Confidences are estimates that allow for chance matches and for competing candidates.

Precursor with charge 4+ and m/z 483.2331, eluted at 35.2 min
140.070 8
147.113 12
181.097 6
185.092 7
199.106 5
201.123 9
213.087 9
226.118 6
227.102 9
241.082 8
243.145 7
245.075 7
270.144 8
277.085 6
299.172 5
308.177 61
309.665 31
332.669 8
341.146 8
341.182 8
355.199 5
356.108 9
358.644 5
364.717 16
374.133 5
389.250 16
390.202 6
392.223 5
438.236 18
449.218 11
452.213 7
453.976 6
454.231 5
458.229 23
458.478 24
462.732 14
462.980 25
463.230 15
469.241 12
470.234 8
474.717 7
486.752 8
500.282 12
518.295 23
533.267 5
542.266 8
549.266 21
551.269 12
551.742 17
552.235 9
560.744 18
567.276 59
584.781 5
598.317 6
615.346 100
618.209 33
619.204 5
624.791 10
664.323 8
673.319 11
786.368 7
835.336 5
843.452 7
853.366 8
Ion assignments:
y1	147.113
y3	389.250
y4	518.295
y5	615.346
y5^2	308.177
y6^2	364.717
y7	843.452
y8^2	486.752
y9^2	551.269
y10^2	624.791
y11^2	673.319
y11^3	449.218
y13^2	786.368
y14^3	567.276
y4-18	500.282
y5-17	598.317
y5-18^2	299.172
y9-18^2	542.266
b2-18	213.087
b3-18	341.182
b4-18	438.236
b6-18	664.323
b6-18^2	332.669
int PE-28	199.106
int PE	227.102
int NK	243.145
int ED	245.075
int M(ox)E	277.085
int PEN	341.146
int KPE	355.199
int LPEN	454.231
int PENK	469.241
int PM(ox)EED	618.209
Match: ETKPEPM(ox)EEDLPENKK (0.99)
Modified residues: oxidation on M7
Chemical formula: C81H132N20O32S
Calculated mass: 1928.9037 Da
Explained intensity: 61%
Species: Homo sapiens
Stretches of unproven order: E1-T2, P4-E5, N14-K15

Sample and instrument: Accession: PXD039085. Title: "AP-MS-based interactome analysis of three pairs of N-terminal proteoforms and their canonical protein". The sample comes from Homo sapiens. The proteins were cleaved with trypsin. MS instrument: Q Exactive HF | fragmentation: HCD.